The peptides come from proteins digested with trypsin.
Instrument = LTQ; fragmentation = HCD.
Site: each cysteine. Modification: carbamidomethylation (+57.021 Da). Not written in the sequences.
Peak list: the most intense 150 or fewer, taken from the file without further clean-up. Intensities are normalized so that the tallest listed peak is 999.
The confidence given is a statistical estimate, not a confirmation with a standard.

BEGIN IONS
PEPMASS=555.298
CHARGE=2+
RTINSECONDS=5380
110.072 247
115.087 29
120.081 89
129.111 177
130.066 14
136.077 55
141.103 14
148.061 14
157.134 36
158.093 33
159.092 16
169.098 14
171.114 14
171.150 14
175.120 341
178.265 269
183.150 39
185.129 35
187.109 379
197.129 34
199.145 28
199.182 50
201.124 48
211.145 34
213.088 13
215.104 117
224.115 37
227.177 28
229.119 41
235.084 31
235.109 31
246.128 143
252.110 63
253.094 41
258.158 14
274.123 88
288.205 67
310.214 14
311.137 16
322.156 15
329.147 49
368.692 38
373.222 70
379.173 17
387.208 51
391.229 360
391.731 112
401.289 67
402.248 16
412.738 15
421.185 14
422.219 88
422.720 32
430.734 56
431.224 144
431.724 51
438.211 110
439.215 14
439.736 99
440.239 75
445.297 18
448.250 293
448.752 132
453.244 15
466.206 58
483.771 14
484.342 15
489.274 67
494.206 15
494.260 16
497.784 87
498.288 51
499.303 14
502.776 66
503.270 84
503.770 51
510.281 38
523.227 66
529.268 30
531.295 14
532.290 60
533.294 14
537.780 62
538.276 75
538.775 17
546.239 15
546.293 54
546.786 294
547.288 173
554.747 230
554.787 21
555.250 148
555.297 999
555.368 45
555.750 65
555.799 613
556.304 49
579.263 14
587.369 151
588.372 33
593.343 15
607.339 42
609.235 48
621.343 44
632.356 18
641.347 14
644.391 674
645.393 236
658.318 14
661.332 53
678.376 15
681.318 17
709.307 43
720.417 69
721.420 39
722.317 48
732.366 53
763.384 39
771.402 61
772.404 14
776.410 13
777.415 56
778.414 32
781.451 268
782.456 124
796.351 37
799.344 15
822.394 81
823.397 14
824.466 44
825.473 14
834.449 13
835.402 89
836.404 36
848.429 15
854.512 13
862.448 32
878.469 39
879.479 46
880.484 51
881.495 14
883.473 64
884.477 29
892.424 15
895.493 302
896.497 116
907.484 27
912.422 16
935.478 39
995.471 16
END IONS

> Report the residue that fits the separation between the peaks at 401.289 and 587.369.
The two peaks differ by 186.080; this matches tryptophan (W), residue mass 186.079.

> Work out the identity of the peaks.
555.297 (p^2), 644.391 (y5), 555.799 (p^2 M+1), 187.109 (a2), 391.229 (y6^2), 175.120 (y1), 895.493 (y7), 546.786 (p-NH3^2), 448.250 (y7^2), 781.451 (y6), 110.072 (immonium H), 645.393 (y5 M+1), 547.288 (p-NH3^2 M+1), 587.369 (y4), 448.752 (y7^2 M+1), 782.456 (y6 M+1), 215.104 (b2), 896.497 (y7 M+1), 391.731 (y6^2 M+1), 438.211 (a4), 439.736 (y7-NH3^2), 497.784 (y8^2), 822.394 (b7), 440.239 (y7-NH3^2 M+1), 288.205 (y2), 489.274 (y8-NH3^2), 401.289 (y3), 523.227 (b5), 252.110 (int NH), 466.206 (b4), 546.293 (p-H2O^2), 498.288 (y8^2 M+1), 199.182 (int LL-CO), 556.304 (p^2 M+2), 329.147 (b3), 709.307 (b6), 878.469 (y7-NH3), 935.478 (b8), 224.115 (int NH-CO), 588.372 (y4 M+1), 158.093 (y1-NH3), 227.177 (int LL), 907.484 (a8), 681.318 (a6), 159.092 (immonium W), 311.137 (b3-H2O), 823.397 (b7 M+1), 439.215 (a4 M+1)

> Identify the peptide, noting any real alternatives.
DVNHGWLLR (very strong)
Likely co-fragmented peptide: HDVTEVDFPLHPTR, charge 3, m/z 554.95; its peaks: 253.094 (b2), 373.222 (y3), 510.281 (y4), 720.417 (y6), 796.351 (b7)